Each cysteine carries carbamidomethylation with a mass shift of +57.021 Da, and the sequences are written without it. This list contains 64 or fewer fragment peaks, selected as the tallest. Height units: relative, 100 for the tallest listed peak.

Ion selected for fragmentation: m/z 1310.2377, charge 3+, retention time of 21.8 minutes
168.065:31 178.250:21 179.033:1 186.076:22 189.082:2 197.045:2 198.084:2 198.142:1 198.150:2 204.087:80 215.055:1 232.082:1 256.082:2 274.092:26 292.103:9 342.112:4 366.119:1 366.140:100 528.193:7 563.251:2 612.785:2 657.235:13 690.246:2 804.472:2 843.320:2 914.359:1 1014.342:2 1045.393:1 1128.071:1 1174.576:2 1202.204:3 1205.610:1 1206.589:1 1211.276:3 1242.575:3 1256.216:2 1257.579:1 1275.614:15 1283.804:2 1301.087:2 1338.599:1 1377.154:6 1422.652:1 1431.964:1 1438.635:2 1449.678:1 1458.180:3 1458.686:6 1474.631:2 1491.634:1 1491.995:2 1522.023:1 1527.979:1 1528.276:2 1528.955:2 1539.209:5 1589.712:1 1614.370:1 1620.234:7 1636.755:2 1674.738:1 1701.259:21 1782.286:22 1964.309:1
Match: LAGKPTHVNVSVVMAEVDGTCY carrying about 1582 Da of N-glycan of unsettled composition (prob. 90%)
Explained peaks:
m/z 168.065: HexNAc-2H2O
m/z 186.076: HexNAc-H2O
m/z 204.087: HexNAc
m/z 342.112: y2
m/z 366.140: HexHexNAc
m/z 528.193: Hex2HexNAc
m/z 804.472: b8
m/z 843.320: y7
m/z 914.359: y8
m/z 1045.393: y9
m/z 1275.614: Y1^2
m/z 1377.154: Y2^2
m/z 1458.180: Y3^2
m/z 1458.686: Y3^2 13C
m/z 1539.209: Y4^2
m/z 1620.234: Y5^2

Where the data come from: In terms of species, the sample is from Homo sapiens. Proteolysis: trypsin. Mass spectrometer Orbitrap Fusion Lumos, fragmentation HCD.